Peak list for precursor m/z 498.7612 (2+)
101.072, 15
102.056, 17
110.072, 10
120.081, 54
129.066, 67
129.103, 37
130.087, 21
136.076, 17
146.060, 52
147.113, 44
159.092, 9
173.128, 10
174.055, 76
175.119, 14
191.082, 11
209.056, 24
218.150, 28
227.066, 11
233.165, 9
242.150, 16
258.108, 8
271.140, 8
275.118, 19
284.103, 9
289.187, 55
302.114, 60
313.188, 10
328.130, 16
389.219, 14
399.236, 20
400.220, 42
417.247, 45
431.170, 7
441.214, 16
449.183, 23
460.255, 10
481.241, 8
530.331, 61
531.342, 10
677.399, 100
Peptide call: EW(+3.99)FLQAAK
Reliability: very likely, 90%
PTMs: oxidation to kynurenine on W2; Elemental formula: C47H69N11O13; Error: +0.2 ppm; Matched intensity: 64%; Bonds covered: 6 of 7; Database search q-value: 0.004; Order not shown by the fragments: E1-W2
Interpreted peaks: 101.072 (Imm-Q), 102.056 (a1), 120.081 (Imm-F), 129.103 (y1-18), 130.087 (y1-17), 147.113 (y1), 159.092 (Imm-W), 218.150 (y2), 242.150 (internal LQ), 271.140 (internal QAA), 289.187 (y3), 302.114 (b2-18), 313.188 (internal LQA), 389.219 (internal FLQ), 399.236 (y4-18), 400.220 (y4-17), 417.247 (y4), 449.183 (b3-18), 460.255 (internal FLQA), 530.331 (y5), 677.399 (y6)

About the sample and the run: Source species: Homo sapiens. Sample conditions: run type: pooled QC; method: Q Exactive HF-X, label-free data-dependent acquisition, unfractionated. The protease here was trypsin. The method of fragmentation was HCD.